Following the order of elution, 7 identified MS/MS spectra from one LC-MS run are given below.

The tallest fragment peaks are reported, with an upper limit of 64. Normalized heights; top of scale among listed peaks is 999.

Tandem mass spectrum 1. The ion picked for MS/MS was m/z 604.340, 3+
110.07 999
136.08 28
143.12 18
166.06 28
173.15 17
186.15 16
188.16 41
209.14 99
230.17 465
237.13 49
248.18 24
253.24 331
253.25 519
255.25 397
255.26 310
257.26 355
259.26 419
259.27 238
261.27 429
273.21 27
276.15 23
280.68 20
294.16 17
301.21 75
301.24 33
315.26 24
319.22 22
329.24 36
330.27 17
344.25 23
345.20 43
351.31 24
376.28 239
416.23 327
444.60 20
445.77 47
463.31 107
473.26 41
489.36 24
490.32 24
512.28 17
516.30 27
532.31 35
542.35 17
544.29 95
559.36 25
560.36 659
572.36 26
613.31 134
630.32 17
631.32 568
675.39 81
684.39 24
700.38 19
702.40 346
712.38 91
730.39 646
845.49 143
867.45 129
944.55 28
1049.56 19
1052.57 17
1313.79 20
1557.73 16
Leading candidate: [TMT6plex]-AN[Deamidated]GASVHVGIDPSK[TMT6plex] (0.99)
Modifications: a TMT 6/10/11-plex tag on the N-terminus, deamidation on N2 and a TMT 6/10/11-plex tag on K14
Labelled peaks: 376.28 (y1), 463.31 (y2), 560.36 (y3), 280.68 (y3++), 675.39 (y4), 845.49 (y6), 944.55 (y7), 301.21 (b1), 416.23 (b2), 473.26 (b3), 544.29 (b4), 631.32 (b5), 730.39 (b6), 867.45 (b7), 512.28 (b9++), 542.35 (y3-H2O), 532.31 (y8-H2O++), 613.31 (b5-H2O), 712.38 (b6-H2O), 273.21 (a1), 516.30 (a4), 702.40 (a6), 209.14 (int(VH-CO)), 237.13 (int(VH)), 294.16 (int(HVG)), 110.07 (Imm-H), 230.17 (whole tag)

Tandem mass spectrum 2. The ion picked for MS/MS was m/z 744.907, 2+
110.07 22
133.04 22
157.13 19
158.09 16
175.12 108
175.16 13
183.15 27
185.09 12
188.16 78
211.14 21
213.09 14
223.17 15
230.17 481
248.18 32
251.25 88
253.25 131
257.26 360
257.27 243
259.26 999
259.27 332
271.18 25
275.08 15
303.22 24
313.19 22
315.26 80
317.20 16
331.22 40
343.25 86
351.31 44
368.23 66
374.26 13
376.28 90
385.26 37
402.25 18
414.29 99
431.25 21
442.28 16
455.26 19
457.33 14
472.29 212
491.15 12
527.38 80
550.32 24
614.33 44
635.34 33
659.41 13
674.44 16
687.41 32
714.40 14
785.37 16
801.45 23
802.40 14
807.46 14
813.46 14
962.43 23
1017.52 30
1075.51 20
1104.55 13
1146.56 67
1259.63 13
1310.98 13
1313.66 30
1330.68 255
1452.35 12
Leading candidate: [TMT6plex]-IALC[Carbamidomethyl]NTDSPLR (0.99)
Modifications: a TMT 6/10/11-plex tag on the N-terminus and carbamidomethylation on C4
Labelled peaks: 175.12 (y1), 385.26 (y3), 472.29 (y4), 802.40 (y7), 1146.56 (y10), 343.25 (b1), 414.29 (b2), 527.38 (b3), 687.41 (b4), 801.45 (b5), 1017.52 (b7), 1104.55 (b8), 158.09 (y1-NH3), 271.18 (y2-NH3), 368.23 (y3-NH3), 455.26 (y4-NH3), 785.37 (y7-NH3), 315.26 (a1), 659.41 (a4), 491.15 (int(C[Carbamidomethyl]NTD)), 133.04 (Imm-C(cam)), 230.17 (whole tag)

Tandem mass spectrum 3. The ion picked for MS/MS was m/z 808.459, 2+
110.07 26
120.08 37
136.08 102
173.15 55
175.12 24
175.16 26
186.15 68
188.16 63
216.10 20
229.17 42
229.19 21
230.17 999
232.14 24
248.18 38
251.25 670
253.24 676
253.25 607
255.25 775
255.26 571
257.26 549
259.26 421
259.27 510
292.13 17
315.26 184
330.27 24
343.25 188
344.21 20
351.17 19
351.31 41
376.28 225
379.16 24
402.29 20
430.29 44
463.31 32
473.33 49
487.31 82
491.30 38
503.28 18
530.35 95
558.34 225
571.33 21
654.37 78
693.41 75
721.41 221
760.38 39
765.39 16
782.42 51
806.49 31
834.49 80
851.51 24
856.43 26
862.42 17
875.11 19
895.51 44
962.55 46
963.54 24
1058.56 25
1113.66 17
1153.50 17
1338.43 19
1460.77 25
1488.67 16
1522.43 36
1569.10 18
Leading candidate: [TMT6plex]-LSGAYLQYDK[TMT6plex] (0.99)
Modifications: a TMT 6/10/11-plex tag on the N-terminus and a TMT 6/10/11-plex tag on K10
Labelled peaks: 376.28 (y1), 491.30 (y2), 654.37 (y3), 782.42 (y4), 895.51 (y5), 1058.56 (y6), 343.25 (b1), 430.29 (b2), 487.31 (b3), 558.34 (b4), 721.41 (b5), 834.49 (b6), 962.55 (b7), 765.39 (y4-NH3), 315.26 (a1), 402.29 (a2), 530.35 (a4), 693.41 (a5), 136.08 (Imm-Y), 230.17 (whole tag)

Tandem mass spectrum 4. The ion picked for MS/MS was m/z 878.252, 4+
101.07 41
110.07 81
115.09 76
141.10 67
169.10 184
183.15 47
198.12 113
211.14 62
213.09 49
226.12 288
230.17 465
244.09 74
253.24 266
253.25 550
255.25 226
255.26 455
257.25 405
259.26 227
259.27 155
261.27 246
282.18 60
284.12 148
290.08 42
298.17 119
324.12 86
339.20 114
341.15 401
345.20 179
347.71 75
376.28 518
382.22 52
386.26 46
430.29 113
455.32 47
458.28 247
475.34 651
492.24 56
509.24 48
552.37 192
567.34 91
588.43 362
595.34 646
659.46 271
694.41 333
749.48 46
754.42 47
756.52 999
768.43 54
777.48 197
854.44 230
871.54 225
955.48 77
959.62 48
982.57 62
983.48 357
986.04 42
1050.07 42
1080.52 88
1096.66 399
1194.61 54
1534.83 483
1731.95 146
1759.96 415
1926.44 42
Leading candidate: [TMT6plex]-DLHVC[Carbamidomethyl]EPPK[TMT6plex]PQPLQTTLPQDPAIVK[TMT6plex] isolated at M+1 (0.98)
Modifications: a TMT 6/10/11-plex tag on the N-terminus, carbamidomethylation on C5, a TMT 6/10/11-plex tag on K9 and a TMT 6/10/11-plex tag on K25
Labelled peaks: 376.28 (y1), 475.34 (y2), 588.43 (y3), 659.46 (y4), 756.52 (y5), 871.54 (y6), 1096.66 (y8), 345.20 (b1), 458.28 (b2), 595.34 (b3), 298.17 (b3++), 694.41 (b4), 347.71 (b4++), 854.44 (b5), 983.48 (b6), 492.24 (b6++), 1759.96 (b11), 982.57 (y7-NH3), 430.29 (a2), 567.34 (a3), 955.48 (a6), 1731.95 (a11), 141.10 (int(PA-CO)), 169.10 (int(PA)), 183.15 (int(PL-CO)), 198.12 (int(PQ-CO)), 211.14 (int(PL)), 213.09 (int(DP)), 226.12 (int(PQ)), 244.09 (int(QD)), 282.18 (int(PAI)), 284.12 (int(DPA)), 290.08 (int(C[Carbamidomethyl]E)), 339.20 (int(QPL)), 341.15 (int(PQD)), 455.32 (int(PK[TMT6plex])), 509.24 (int(PQDPA)), 552.37 (int(PPK[TMT6plex])), 777.48 (int(PPK[TMT6plex]PQ)), 101.07 (Imm-Q), 110.07 (Imm-H), 230.17 (whole tag)

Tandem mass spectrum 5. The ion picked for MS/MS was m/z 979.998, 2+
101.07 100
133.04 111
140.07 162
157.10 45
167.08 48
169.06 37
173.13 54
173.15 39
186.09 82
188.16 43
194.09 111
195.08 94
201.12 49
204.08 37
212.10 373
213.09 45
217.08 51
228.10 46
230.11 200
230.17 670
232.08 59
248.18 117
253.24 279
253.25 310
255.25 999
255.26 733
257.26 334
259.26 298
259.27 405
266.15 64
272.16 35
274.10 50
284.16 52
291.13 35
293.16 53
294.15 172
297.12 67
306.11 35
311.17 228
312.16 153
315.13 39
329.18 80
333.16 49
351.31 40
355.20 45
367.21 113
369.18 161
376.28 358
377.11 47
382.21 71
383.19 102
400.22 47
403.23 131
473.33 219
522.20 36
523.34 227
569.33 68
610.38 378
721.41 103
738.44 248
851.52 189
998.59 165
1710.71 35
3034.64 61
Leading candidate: QTVAC[Carbamidomethyl]SEGQFLQSFK[TMT6plex] (0.99)
Modifications: carbamidomethylation on C5 and a TMT 6/10/11-plex tag on K15
Labelled peaks: 376.28 (y1), 523.34 (y2), 610.38 (y3), 738.44 (y4), 851.52 (y5), 998.59 (y6), 230.11 (b2), 329.18 (b3), 400.22 (b4), 721.41 (y4-NH3), 212.10 (b2-H2O), 213.09 (b2-NH3), 311.17 (b3-H2O), 312.16 (b3-NH3), 382.21 (b4-H2O), 383.19 (b4-NH3), 101.07 (a1), 272.16 (int(TVA)), 274.10 (int(SEG)), 297.12 (int(EGQ-H2O)), 315.13 (int(EGQ)), 333.16 (int(GQF)), 377.11 (int(C[Carbamidomethyl]SE)), 133.04 (Imm-C(cam)), 230.17 (whole tag)

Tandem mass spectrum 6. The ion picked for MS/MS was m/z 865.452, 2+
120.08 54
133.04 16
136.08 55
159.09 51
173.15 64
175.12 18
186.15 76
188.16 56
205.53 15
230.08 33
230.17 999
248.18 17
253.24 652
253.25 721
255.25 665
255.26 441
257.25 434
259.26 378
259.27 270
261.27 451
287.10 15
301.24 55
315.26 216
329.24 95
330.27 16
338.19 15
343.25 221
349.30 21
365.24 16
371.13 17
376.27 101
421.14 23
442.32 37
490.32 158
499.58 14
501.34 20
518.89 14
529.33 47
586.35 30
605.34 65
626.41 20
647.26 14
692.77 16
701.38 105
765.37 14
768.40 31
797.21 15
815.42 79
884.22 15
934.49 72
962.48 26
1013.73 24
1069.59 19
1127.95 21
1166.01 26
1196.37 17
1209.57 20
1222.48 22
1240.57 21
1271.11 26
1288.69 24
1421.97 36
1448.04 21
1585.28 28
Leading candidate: [TMT6plex]-LWGDNFYN[Deamidated]NK[TMT6plex] (0.95)
Modifications: a TMT 6/10/11-plex tag on the N-terminus, deamidation on N8 and a TMT 6/10/11-plex tag on K10
Labelled peaks: 376.27 (y1), 490.32 (y2), 605.34 (y3), 768.40 (y4), 343.25 (b1), 529.33 (b2), 586.35 (b3), 701.38 (b4), 815.42 (b5), 962.48 (b6), 1240.57 (b8), 315.26 (a1), 501.34 (a2), 120.08 (Imm-F), 136.08 (Imm-Y), 159.09 (Imm-W), 230.17 (whole tag)

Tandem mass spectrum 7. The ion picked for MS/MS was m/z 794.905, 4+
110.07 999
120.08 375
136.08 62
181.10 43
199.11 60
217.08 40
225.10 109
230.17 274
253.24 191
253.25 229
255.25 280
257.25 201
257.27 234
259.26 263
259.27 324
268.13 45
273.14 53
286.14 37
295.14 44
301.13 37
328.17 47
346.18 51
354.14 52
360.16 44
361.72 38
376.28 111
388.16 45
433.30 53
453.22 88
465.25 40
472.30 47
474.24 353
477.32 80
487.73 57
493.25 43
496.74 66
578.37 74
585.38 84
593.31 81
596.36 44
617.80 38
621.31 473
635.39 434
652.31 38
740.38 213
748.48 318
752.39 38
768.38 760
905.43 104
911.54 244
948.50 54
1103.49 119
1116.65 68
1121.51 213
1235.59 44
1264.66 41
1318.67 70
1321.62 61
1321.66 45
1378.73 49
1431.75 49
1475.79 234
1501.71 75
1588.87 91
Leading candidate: [TMT6plex]-EN[Deamidated]FFHSEISPTFFVESHYIGTTK[TMT6plex] (0.98)
Modifications: a TMT 6/10/11-plex tag on the N-terminus, deamidation on N2 and a TMT 6/10/11-plex tag on K23
Labelled peaks: 376.28 (y1), 477.32 (y2), 578.37 (y3), 635.39 (y4), 748.48 (y5), 911.54 (y6), 474.24 (b2), 621.31 (b3), 768.38 (b4), 905.43 (b5), 453.22 (b5++), 496.74 (b6++), 1121.51 (b7), 617.80 (b8++), 1321.62 (b9), 487.73 (b6-H2O++), 1103.49 (b7-H2O), 652.31 (b9-H2O++), 1501.71 (b11-H2O), 593.31 (a3), 740.38 (a4), 181.10 (int(PT-H2O)), 199.11 (int(PT)), 217.08 (int(SE)), 225.10 (int(HS)), 268.13 (int(SPT-H2O)), 273.14 (int(HY-CO)), 286.14 (int(SPT)), 295.14 (int(FF)), 301.13 (int(HY)), 328.17 (int(PTF-H2O)), 346.18 (int(PTF)), 354.14 (int(HSE)), 388.16 (int(SHY)), 493.25 (int(PTFF)), 110.07 (Imm-H), 120.08 (Imm-F), 136.08 (Imm-Y), 230.17 (whole tag)

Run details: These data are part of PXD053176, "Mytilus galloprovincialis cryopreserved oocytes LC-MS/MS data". Sample origin: Mytilus galloprovincialis. Digested with trypsin. The experiment used LTQ Orbitrap Elite as its mass spectrometer.